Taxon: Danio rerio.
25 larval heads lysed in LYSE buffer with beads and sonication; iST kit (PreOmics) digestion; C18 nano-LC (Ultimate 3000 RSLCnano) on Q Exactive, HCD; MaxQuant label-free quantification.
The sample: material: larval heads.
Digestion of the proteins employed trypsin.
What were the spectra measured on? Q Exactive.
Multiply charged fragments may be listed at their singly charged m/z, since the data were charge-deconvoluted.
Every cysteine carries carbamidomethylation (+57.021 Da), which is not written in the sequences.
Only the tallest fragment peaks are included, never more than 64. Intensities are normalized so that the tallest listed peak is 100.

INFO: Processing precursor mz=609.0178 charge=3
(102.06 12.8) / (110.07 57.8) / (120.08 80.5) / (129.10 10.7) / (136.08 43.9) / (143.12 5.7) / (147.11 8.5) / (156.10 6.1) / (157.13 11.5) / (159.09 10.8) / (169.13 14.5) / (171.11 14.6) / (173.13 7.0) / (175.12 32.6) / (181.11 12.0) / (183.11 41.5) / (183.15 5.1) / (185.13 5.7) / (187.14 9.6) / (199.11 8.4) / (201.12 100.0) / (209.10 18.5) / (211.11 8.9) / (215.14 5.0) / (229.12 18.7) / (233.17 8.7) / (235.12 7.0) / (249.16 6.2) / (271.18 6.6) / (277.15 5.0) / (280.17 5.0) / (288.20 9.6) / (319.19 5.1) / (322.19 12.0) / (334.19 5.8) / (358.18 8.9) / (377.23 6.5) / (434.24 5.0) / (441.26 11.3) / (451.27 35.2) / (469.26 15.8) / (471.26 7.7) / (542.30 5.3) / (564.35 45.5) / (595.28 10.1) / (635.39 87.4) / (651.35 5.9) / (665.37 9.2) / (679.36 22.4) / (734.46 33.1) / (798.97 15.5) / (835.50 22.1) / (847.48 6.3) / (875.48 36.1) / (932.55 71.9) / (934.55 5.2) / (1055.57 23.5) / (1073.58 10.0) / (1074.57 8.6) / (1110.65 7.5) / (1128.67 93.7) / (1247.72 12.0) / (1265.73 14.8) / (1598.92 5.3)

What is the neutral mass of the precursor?
From (m/z − 1.00728) × 3 we get 1824.032 Da.

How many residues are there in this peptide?
A total of 16 residues.

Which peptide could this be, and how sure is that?
EVFLAHPVPTVALYIR (99%)

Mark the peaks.
  102.06 a1
  110.07 imm(H)
  120.08 imm(F)
  136.08 imm(Y)
  143.12 internal VA-28
  157.13 internal LA-28
  171.11 internal VA
  175.12 y1
  181.11 internal AH-28
  185.13 internal LA
  199.11 internal PT
  201.12 a2
  209.10 internal AH
  211.11 b2-18
  229.12 b2
  235.12 internal HP
  249.16 internal LY-28
  271.18 y2-17
  277.15 internal LY
  288.20 y2
  322.19 internal LAH
  334.19 internal HPV
  358.18 b3-18
  434.24 y3-17
  451.27 y3
  469.26 internal FLAH
  471.26 b4-18
  542.30 b5-18
  564.35 y4
  635.39 y5
  679.36 b6-18
  734.46 y6
  798.97 y14^2
  835.50 y7
  875.48 b8-18
  932.55 y8
  1073.58 b10-18
  1128.67 y10
  1247.72 y11-18
  1265.73 y11

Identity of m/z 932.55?
Peak m/z 932.55 -> y8: the last 8 residues (PTVALYIR), charge 1+.

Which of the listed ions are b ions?
b2.

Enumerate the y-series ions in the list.
y1, y2, y3, y4, y5, y6, y7, y8, y10, y11 and y14.

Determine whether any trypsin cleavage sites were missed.
No missed cleavages.